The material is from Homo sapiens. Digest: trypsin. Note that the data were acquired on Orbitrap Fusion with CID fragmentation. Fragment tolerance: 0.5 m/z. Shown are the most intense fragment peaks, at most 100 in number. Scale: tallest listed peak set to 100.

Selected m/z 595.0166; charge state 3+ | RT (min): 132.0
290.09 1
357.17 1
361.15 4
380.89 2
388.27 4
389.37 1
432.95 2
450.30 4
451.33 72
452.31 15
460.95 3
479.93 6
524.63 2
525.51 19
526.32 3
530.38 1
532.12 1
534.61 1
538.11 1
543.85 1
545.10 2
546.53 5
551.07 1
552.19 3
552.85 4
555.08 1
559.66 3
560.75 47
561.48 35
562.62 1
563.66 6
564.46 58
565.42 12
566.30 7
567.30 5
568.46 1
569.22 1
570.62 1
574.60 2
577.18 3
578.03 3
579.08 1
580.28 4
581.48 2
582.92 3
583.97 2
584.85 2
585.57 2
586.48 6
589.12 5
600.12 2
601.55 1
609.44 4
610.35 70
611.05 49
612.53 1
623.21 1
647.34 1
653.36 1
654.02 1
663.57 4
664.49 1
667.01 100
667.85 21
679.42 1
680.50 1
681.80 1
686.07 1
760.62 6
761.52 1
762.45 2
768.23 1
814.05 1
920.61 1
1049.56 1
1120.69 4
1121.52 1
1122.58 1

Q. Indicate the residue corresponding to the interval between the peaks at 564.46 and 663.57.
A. With a residue mass of 99.07, valine (V) matches the gap of 99.11.

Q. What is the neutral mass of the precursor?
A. 1782.028 Da. Working: subtract the proton mass 1.00728 from the m/z, then multiply by 3.

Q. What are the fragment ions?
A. y1 +K[TMTpro] = 451.33; y2 +L = 564.46; y3 +V = 663.57; b4 = 760.62; b5++ +C[Carbamidomethyl] = 460.95; b6++ +E = 525.51; b7 +A = 1120.69; b7++ = 560.75; b8++ +V = 610.35; b9++ +L = 667.01; y2-H2O = 546.53; y1 13C = 452.31; y2 13C = 565.42; y3 13C = 664.49; b4 13C = 761.52; b7 13C = 1121.52

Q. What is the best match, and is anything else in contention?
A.
* [TMTpro]-LDNIC[Carbamidomethyl]EAVLK[TMTpro], 99%

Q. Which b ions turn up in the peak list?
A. b4, b5, b6, b7, b8 and b9.

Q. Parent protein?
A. Chromodomain-helicase-DNA-binding protein 7 (CHD7, Q9P2D1), residues 2320 to 2329.

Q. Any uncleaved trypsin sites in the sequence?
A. Zero missed sites.

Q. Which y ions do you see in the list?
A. y1, y2 and y3.